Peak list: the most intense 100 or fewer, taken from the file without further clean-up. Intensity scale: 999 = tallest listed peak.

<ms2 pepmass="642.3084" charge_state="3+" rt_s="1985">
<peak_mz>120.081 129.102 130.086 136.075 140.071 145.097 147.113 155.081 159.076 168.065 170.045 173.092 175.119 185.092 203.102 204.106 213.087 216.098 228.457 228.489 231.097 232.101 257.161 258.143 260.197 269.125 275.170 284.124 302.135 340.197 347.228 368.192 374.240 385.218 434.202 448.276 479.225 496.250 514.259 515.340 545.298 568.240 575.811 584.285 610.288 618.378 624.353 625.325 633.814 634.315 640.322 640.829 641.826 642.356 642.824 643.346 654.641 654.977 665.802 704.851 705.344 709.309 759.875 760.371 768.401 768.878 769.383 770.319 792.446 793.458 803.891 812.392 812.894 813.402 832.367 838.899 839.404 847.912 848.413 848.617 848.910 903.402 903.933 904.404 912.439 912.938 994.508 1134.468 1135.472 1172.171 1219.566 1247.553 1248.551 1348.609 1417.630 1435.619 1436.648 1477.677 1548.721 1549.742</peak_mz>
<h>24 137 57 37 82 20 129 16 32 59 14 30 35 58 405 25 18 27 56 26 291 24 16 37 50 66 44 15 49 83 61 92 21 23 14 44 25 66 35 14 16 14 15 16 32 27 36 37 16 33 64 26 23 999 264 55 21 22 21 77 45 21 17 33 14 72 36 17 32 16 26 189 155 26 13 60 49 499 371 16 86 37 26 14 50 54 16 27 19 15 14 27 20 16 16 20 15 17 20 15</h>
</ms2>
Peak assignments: y1 (147.113); y2 (260.197); y3 (347.228); y4 (448.276); y6 (618.378); y8 (792.446); y10 (994.508); y11^2 (575.811); y12^2 (640.322); y13^2 (704.851); y14^2 (768.878); y15^2 (812.392); y16^2 (847.912); y17^2 (912.439); b2 (231.097); b3 (302.135); y1-18 (129.102); y1-17 (130.086); y14-18^2 (759.875); y14-17^2 (760.371); y16-18^2 (838.899); b2-18 (213.087); b3-18 (284.124); a2 (203.102); int(AS) (159.076); int(SQ) (216.098); int(SGL) (258.143); a2 13C (204.106); b2 13C (232.101); y12^2 13C (640.829); y14^2 13C (769.383); y15^2 13C (812.894); y15^2 13C2 (813.402); y16-18^2 13C (839.404); y16^2 13C (848.413); y16^2 13C2 (848.910); y17^2 13C (912.938)
Peptide matches:
- TEASQEERSDSSGLTSLK | 0.99
Modified residues: none; Elemental formula: C76H129N23O35; Calculated mass: 1923.9021 Da; Precursor mass error: +0.6 ppm; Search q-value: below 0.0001; Protein match: Nucleolar protein 8 (NOL8, Q76FK4); Protein positions: 704-721; Measured neutral mass: 1923.903 Da

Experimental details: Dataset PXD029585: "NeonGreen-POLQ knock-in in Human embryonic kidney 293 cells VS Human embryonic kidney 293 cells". Organism of origin: Homo sapiens. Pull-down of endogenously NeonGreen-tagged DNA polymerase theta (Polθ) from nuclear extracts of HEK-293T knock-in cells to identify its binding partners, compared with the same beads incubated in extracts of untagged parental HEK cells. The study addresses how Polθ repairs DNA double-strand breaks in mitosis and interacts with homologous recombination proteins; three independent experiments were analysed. enzyme=trypsin. The instrument was Orbitrap Exploris 480, and the fragmentation method was HCD.